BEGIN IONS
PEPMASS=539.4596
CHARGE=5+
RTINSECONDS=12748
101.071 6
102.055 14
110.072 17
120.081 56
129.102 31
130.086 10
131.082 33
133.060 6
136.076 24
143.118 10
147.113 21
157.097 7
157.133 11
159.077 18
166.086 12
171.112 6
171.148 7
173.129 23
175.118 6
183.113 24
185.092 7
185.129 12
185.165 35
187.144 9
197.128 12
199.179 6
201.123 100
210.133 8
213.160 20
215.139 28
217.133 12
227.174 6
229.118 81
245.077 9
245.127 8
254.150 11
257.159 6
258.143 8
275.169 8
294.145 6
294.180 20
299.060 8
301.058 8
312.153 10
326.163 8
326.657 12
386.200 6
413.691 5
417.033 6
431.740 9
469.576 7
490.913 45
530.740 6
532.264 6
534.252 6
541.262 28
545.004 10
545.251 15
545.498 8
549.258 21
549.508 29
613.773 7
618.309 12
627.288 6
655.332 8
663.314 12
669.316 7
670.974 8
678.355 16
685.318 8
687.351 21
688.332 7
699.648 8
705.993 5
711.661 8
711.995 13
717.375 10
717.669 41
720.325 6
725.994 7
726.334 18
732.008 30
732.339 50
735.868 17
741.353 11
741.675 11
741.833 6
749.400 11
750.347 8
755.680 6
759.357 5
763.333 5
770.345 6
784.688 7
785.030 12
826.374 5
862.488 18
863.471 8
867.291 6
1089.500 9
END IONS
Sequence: VEISAPSN(+0.98)FEHRVHTGFDQHEQK
Posterior probability: 0.98
Modifications: deamidation on N8; Molecular formula: C117H173N35O39; Calculated mass: 2692.2630 Da; Matched intensity: 37%; Bonds covered: 11 of 22; Source protein: Serine/threonine-protein kinase PAK 4 (PAK4, O96013); Order not fixed by the main ion series: V1-E2, S7-H11, T15-E21
Explained peaks: 147.11 (y1), 275.17 (y2), 1089.50 (y9), 545.25 (y9(2+)), 613.77 (y10(2+)), 663.31 (y11(2+)), 741.35 (y12(2+)), 699.65 (y17(3+)), 732.01 (y18(3+)), 755.68 (y19(3+)), 784.69 (y20(3+)), 229.12 (b2), 129.10 (y1-18), 130.09 (y1-17), 257.16 (y2-18), 258.14 (y2-17), 386.20 (y3-18), 326.16 (y5-18(2+)), 326.66 (y5-17(2+)), 201.12 (a2), 101.07 (immonium Q), 102.06 (immonium E), 110.07 (immonium H), 120.08 (immonium F), 732.34 (y18(3+) M+1)

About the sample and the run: Source species: Homo sapiens. Recorded for this sample: extract: multidrug inhibitor bead kinase enrichment; method: 2 m monolithic silica-C18 column, Q Exactive. The protease here was trypsin. Ions fragmented via HCD.